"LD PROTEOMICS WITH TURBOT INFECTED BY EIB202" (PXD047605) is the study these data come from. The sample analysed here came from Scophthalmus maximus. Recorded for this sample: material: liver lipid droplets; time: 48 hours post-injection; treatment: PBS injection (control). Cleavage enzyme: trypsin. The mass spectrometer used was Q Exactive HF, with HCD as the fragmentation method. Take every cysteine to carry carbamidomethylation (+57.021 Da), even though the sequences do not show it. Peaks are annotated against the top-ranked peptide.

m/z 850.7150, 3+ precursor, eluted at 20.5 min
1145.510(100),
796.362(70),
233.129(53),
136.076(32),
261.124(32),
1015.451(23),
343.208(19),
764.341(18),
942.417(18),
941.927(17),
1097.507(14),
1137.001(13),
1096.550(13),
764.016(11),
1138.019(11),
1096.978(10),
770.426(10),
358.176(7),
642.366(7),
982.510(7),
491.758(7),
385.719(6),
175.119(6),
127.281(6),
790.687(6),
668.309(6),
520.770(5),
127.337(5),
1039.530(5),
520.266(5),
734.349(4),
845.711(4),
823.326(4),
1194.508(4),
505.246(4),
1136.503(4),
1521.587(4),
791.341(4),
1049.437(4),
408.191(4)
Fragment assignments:
m/z 136.076: Y immonium
m/z 175.119: y1
m/z 233.129: a2
m/z 261.124: b2
m/z 343.208: y3
m/z 358.176: b3
m/z 385.719: y7²⁺
m/z 408.191: internal-PYF
m/z 491.758: y9²⁺
m/z 505.246: internal-PPYF
m/z 520.266: y10²⁺
m/z 520.770: y10²⁺ iso1
m/z 642.366: y6
m/z 668.309: b5
m/z 734.349: y14²⁺
m/z 764.341: b7-H2O
m/z 770.426: y7
m/z 796.362: y23³⁺
m/z 941.927: y19²⁺
m/z 982.510: y9
m/z 1015.451: y20²⁺
m/z 1039.530: y10
m/z 1096.550: y11
m/z 1096.978: y21²⁺
m/z 1136.503: y22-H2O²⁺
m/z 1137.001: y22-NH3²⁺
m/z 1145.510: y22²⁺
Top candidate: YPPYFGGEGDENQGGPDQGNKPAR
Reliability: 99%
Modifications: none; Matched intensity: 84%; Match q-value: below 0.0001; Neutral mass: 2549.123 Da; Order taken from the database: G6-D10, E11-Q13, P16-D17, G19-K21, P22-A23